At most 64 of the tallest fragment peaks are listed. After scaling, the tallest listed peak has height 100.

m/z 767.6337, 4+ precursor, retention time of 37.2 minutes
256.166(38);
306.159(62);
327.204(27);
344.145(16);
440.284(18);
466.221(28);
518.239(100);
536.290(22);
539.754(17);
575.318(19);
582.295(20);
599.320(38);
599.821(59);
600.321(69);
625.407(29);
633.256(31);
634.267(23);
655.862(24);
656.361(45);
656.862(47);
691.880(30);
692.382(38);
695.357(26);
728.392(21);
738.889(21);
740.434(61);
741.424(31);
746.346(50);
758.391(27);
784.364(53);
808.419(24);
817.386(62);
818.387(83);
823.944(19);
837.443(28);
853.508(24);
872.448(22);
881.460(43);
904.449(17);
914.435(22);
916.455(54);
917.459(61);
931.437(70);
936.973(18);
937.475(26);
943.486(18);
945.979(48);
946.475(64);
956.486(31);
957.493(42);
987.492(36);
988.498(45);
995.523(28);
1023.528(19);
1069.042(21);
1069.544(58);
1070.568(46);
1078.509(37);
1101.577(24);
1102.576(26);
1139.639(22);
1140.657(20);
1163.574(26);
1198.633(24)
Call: IC(cam)QDGPLFFVEDLGSSYGTQIN(deam)GKPVPK (0.90)
Modifications: carbamidomethylation on C2 and deamidation on N22; Chemical formula: C138H211N33O44S; Precursor mass error: +1.6 ppm; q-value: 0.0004; Source protein: FHA domain protein (MXAN_2464, Q1D9I9); Measured neutral mass: 3066.506 Da
Peak assignments:
- int VED, 344.145
- y4, 440.284
- y6, 625.407
- y14^2+, 738.889
- y7, 740.434
- y15-H2O^2+, 758.391
- b7, 784.364
- y16^2+, 823.944
- y8, 853.508
- y17-H2O^2+, 872.448
- y17^2+, 881.460
- b8, 931.437
- y18-H2O^2+, 936.973
- y18-NH3^2+, 937.475
- y18^2+, 945.979
- y18^2+ M+1, 946.475
- y19^2+, 995.523
- y20^2+, 1069.042
- b9, 1078.509
- y11, 1139.639

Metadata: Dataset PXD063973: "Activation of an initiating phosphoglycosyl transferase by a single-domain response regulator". Species of origin: Myxococcus xanthus DK 1622. The sample: strain: DK1622 background; material: cells. Protease: trypsin. Instrument: Orbitrap Exploris 480; fragmentation: HCD.